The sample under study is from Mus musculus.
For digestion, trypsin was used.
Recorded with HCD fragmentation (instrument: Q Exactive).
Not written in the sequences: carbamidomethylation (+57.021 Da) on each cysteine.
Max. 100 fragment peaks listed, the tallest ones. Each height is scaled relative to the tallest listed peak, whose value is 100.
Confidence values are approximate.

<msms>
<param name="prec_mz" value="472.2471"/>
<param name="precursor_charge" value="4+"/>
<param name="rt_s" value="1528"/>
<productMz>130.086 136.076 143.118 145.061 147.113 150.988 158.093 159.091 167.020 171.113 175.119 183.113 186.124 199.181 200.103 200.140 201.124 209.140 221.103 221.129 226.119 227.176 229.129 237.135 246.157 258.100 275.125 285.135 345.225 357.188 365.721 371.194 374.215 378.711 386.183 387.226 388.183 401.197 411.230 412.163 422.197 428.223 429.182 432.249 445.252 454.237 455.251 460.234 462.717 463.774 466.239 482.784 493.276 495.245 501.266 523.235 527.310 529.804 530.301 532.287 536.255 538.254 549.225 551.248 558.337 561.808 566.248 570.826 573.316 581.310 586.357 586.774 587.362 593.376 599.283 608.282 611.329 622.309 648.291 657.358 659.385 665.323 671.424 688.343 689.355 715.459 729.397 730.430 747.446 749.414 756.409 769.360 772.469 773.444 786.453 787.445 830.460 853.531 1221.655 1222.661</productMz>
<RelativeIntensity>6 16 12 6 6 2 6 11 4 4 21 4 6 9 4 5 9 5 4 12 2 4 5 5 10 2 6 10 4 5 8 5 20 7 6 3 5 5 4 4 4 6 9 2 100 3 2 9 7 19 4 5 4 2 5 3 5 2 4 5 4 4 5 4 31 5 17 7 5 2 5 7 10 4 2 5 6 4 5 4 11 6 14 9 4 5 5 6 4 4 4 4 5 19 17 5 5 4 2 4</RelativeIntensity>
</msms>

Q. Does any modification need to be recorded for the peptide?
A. Yes; carbamylation on the N-terminus.

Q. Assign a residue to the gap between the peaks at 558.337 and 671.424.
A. Between the peaks lies a gap of 113.087, matching leucine or isoleucine (L/I), for which the residue mass is 113.084.

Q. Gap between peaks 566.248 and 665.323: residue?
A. It works out to 99.075, which fits valine (V) (residue mass 99.068).

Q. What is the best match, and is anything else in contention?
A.
- (+43.01)-TFHHVYSGKDLIAQAR (prob. 0.90)

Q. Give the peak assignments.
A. 445.252 is y4; 558.337 is y5; 175.119 is y1; 374.215 is y3; 566.248 is b4; 786.453 is y7; 136.076 is imm Y; 671.424 is y6; 285.135 is internal-FH; 246.157 is y2; 199.181 is internal-LI-28; 611.329 is y11^2; 665.323 is b5; 186.124 is internal-GK; 428.223 is y4-17; 275.125 is internal-HH; 158.093 is y1-17; 145.061 is b1; 401.197 is a3; 357.188 is y3-17; 729.397 is y13^2; 608.282 is b10^2; 237.135 is internal-HV; 388.183 is internal-SGKD; 532.287 is y14^3; 229.129 is y2-17; 209.140 is internal-HV-28; 422.197 is internal-FHH; 200.103 is internal-AQ; 227.176 is internal-LI; 538.254 is a4; 581.310 is y15^3; 529.804 is y10^2; 1221.655 is y11

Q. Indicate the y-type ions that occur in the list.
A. y1, y2, y3, y4, y5, y6, y7, y10, y11, y13, y14 and y15.

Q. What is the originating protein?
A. Nucleolar RNA helicase 2 (Ddx21, Q9JIK5), residues 288 to 303.